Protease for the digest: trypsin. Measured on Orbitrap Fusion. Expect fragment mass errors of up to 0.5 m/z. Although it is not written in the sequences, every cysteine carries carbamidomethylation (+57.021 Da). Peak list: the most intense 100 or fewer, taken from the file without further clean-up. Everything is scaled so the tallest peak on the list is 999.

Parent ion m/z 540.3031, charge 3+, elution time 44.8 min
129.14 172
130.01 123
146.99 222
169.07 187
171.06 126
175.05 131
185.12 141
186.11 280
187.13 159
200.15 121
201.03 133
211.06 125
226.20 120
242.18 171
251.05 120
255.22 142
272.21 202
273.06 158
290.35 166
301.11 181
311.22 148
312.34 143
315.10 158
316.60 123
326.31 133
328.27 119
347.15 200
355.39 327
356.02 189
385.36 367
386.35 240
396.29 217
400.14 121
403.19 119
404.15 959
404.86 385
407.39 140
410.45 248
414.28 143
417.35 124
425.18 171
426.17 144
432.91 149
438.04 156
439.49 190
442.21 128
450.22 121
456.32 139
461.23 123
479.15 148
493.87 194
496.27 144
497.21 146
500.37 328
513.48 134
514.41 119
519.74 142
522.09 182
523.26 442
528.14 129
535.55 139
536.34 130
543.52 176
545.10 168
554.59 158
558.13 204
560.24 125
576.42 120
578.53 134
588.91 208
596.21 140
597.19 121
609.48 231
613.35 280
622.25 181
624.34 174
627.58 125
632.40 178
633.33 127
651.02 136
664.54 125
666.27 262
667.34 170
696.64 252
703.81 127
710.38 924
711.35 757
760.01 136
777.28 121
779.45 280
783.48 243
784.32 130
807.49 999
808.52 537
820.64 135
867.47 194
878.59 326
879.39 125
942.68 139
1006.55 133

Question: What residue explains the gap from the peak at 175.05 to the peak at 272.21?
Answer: Here the gap is 97.16, a match for proline (P) with its residue mass of 97.05.

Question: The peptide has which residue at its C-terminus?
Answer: The residue is arginine (R).

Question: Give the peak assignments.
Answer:
175.05  y1
272.21  y2
385.36  y3
500.37  y4
710.38  y6
807.49  y7
404.15  y7 2+
878.59  y8
186.11  b2
169.07  b2-NH3
496.27  b5-H2O
497.21  b5-NH3
613.35  y5 or b6
1006.55  y9 or b10
808.52  y7 iso1

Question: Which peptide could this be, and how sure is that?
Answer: GQLQSVQAPPLDLPR
ID confidence: 99%

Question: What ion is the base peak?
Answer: The peak at m/z 807.49 is the ion y7, which here means the last 7 residues (PPLDLPR), charge 1+.

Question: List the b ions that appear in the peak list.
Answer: b2.

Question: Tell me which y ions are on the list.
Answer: y1, y2, y3, y4, y6, y7 and y8.

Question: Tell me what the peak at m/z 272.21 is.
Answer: m/z 272.21 is assigned as y2, that is, the last 2 residues (PR), charge 1+.